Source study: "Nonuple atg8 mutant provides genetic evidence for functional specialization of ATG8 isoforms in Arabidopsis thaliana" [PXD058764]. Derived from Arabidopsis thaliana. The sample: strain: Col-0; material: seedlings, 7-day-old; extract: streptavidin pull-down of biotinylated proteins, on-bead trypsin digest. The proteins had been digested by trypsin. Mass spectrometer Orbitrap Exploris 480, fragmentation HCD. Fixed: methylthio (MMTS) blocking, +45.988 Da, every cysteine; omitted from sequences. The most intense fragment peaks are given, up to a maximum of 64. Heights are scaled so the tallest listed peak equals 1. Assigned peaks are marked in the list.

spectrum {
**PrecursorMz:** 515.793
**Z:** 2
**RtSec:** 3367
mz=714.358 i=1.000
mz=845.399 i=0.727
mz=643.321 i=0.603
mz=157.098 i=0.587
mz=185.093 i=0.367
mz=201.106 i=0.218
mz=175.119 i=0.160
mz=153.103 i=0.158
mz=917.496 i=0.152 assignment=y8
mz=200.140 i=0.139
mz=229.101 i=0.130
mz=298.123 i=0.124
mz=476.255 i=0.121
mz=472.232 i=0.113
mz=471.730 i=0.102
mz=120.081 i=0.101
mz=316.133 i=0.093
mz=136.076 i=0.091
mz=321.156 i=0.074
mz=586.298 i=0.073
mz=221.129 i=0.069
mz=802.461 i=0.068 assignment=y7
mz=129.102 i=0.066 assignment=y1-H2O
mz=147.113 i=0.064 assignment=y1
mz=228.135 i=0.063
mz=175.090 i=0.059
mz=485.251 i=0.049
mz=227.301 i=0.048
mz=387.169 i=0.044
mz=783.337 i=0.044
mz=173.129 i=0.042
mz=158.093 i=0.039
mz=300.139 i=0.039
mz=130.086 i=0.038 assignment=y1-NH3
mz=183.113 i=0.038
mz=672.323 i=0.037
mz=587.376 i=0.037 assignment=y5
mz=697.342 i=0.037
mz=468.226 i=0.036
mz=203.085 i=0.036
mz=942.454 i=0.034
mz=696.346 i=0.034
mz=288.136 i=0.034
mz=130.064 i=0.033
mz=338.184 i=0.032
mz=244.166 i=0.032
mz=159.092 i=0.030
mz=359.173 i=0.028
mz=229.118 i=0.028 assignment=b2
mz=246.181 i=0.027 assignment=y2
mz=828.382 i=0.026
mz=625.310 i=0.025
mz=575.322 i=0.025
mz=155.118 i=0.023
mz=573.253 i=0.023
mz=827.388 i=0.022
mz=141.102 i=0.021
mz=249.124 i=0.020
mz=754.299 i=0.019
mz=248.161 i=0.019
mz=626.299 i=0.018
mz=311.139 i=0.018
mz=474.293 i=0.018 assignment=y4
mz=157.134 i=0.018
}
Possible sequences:
1) LN[Deamidated]SQLEVVK (more likely than not)
Observed mass: 1029.571 Da